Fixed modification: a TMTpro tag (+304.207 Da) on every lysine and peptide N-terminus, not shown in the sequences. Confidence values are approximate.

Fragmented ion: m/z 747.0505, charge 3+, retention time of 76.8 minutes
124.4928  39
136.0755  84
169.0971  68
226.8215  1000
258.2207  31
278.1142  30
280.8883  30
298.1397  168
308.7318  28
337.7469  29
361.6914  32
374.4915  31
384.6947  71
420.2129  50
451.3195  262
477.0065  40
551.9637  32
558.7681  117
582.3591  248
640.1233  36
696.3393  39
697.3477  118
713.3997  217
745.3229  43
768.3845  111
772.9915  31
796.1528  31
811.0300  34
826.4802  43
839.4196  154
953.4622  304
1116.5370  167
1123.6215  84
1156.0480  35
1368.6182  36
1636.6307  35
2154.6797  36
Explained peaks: 451.3195 y(1), 582.3591 y(2), 713.3997 y(3), 826.4802 y(4), 1123.6215 y(7), 697.3477 b(3), 768.3845 b(4), 839.4196 b(5), 953.4622 b(6), 1116.5370 b(7), 169.0971 PA internal, 278.1142 NY internal, 298.1397 PAE internal, 136.0755 Y immonium
Possible peptides:
- YNDAANYPAEIMMK [99%]
Elemental formula: C87[13C]14H157N19[15N]4O29S2; Precursor mass error: -0.6 ppm; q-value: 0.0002; Protein: Bdellovibrio beta-sandwich domain-containing protein (Bd1369, Q6MN91); Species: Bdellovibrio bacteriovorus; Precursor neutral mass: 2238.130 Da; Residues the ladder does not order: Y1-D3, P8-E10

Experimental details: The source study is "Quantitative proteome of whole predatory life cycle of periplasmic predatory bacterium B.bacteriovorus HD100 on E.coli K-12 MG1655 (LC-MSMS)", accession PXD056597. Derived from Bdellovibrio bacteriovorus HD100. The proteins underwent trypsin digestion. The spectra were recorded on Orbitrap Fusion Lumos.